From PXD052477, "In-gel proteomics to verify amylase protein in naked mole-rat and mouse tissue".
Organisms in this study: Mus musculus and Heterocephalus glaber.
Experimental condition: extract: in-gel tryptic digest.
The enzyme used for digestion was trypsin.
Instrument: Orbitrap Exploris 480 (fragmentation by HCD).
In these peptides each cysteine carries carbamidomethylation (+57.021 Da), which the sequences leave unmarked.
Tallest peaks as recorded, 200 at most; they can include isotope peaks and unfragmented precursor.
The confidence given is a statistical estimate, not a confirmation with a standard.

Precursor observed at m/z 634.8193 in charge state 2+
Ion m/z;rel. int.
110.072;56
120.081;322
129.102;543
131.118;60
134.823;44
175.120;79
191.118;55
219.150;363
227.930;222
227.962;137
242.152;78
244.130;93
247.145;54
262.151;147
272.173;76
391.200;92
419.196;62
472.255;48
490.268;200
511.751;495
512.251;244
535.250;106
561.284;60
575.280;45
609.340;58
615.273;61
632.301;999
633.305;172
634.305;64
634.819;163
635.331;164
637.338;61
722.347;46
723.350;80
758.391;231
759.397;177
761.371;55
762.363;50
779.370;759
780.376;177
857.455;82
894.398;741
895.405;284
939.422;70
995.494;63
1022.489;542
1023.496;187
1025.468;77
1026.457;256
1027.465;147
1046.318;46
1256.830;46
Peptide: FVKDFPGSESR
Confidence: 0.99
Modified residues: none
Precursor error: +3.4 ppm
Intensity explained: 69%
Cleavages seen: 9 of 10
Protein: Septin-4 isoform X1 (Sept4, A0AAX6S304)
Location: 552-562
Residues the ladder does not order: G7-S8
Peak assignments: 632.301 y6, 779.370 y7, 894.398 y8, 1022.489 y9, 511.751 y9^2+, 219.150 a2, 120.081 Imm-F, 895.405 y8 13C, 512.251 y9^2+ 13C, 490.268 b4, 1023.496 y9 13C, 780.376 y7 13C, 633.305 y6 13C, 634.819 prec^2+, 262.151 y2, 535.250 y5, 244.130 int(KD), 391.200 y3, 175.120 y1, 634.305 y6 13C2, 615.273 y6-17, 637.338 b5, 561.284 y10^2+, 609.340 a5, 247.145 b2, 472.255 b4-18